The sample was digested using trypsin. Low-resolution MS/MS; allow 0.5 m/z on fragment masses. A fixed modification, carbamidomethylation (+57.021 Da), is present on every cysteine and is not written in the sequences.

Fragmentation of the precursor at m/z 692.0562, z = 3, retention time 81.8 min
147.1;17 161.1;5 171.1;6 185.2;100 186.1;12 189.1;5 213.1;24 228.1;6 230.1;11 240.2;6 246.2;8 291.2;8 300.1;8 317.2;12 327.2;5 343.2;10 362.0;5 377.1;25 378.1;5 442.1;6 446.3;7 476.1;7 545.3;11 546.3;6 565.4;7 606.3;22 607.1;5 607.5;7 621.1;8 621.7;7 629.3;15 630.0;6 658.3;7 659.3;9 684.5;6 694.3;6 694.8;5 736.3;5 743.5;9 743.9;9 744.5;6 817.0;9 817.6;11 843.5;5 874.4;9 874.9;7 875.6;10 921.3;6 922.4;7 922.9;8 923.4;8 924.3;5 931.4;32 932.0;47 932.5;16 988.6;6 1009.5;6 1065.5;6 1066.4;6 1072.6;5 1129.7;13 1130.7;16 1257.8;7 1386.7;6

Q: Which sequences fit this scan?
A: VINDFVEKGTQGKIVEAVK
Assignment confidence: 99%

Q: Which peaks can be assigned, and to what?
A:
m/z 147.1: y1
m/z 185.2: a2
m/z 213.1: b2
m/z 228.1: y2-H2O
m/z 246.2: y2
m/z 300.1: y3-NH3
m/z 317.2: y3
m/z 327.2: b3
m/z 442.1: b4
m/z 446.3: y4
m/z 545.3: y5
m/z 565.4: y11++
m/z 629.3: y12++
m/z 658.3: y6
m/z 659.3: y18+++
m/z 743.5: y14++
m/z 817.0: y15++
m/z 843.5: y8
m/z 874.4: y16++
m/z 932.0: y17++
m/z 1072.6: y10
m/z 1129.7: y11
m/z 1257.8: y12
m/z 1386.7: y13

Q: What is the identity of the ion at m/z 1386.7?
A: For m/z 1386.7, the assignment is y13: the last 13 residues (EKGTQGKIVEAVK), charge 1+.

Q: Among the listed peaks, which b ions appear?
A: b2, b3 and b4.